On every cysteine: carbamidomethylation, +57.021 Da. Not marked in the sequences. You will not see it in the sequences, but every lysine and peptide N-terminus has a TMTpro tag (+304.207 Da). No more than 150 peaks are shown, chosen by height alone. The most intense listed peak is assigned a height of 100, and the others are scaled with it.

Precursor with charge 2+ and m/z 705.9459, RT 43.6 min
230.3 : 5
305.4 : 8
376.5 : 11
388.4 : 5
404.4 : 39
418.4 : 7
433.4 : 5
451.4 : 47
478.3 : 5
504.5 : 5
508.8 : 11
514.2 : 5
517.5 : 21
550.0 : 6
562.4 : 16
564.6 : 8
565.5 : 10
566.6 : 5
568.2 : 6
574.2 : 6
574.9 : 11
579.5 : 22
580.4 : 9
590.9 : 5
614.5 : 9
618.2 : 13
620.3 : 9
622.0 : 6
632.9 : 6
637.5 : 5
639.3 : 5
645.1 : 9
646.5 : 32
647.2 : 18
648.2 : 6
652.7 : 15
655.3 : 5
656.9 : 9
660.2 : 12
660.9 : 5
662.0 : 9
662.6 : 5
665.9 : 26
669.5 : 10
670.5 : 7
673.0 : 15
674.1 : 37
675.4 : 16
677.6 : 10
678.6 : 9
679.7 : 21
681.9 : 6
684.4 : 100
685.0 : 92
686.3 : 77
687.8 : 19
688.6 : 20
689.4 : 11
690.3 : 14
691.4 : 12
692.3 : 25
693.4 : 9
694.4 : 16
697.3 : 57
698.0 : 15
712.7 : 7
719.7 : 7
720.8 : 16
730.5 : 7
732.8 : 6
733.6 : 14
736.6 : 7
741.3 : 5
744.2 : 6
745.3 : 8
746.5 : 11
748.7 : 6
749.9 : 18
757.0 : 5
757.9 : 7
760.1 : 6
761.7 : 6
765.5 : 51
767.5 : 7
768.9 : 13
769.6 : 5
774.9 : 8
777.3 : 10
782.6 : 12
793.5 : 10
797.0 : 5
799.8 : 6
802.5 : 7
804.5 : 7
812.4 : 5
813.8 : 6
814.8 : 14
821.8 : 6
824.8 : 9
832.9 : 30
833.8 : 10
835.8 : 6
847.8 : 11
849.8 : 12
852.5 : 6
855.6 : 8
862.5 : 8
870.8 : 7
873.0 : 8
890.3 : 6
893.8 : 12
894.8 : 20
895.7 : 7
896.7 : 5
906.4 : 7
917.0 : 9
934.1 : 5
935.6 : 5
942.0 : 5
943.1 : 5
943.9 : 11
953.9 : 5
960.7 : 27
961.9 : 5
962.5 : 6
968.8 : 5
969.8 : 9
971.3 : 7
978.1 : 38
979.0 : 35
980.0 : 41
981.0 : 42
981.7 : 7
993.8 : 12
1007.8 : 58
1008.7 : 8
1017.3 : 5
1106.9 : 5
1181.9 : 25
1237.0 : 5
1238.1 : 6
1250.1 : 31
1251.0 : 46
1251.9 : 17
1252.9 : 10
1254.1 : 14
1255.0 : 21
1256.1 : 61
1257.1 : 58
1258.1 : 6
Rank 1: VLESVQK
ID confidence: 0.98
Modified residues: only the fixed ones
Error: +2.4 ppm
Backbone bonds with an ion: 6 of 6
Source protein: Paired amphipathic helix protein Sin3b (SIN3B, O75182)
Residues: 507-513
Organism: Homo sapiens
Observed mass: 1409.877 Da
Fragment matches: 1007.8 is y6; 697.3 is prec-H2O 2+; 765.5 is y4; 451.4 is y1; 404.4 is b1; 646.5 is b3; 960.7 is b6; 579.5 is y2; 517.5 is b2; 733.6 is b4; 580.4 is y2 isotope; 678.6 is y3; 1008.7 is y6 isotope; 433.4 is y1-H2O; 961.9 is b6 isotope

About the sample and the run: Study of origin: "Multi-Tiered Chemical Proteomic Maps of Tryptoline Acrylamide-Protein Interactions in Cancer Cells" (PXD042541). Organism of origin: Homo sapiens. Conditions of this sample: strain: Ramos; material: cells. Proteolysis was carried out with trypsin. Fragmentation type: CID. The fragment scans are low resolution (about ±0.5 m/z).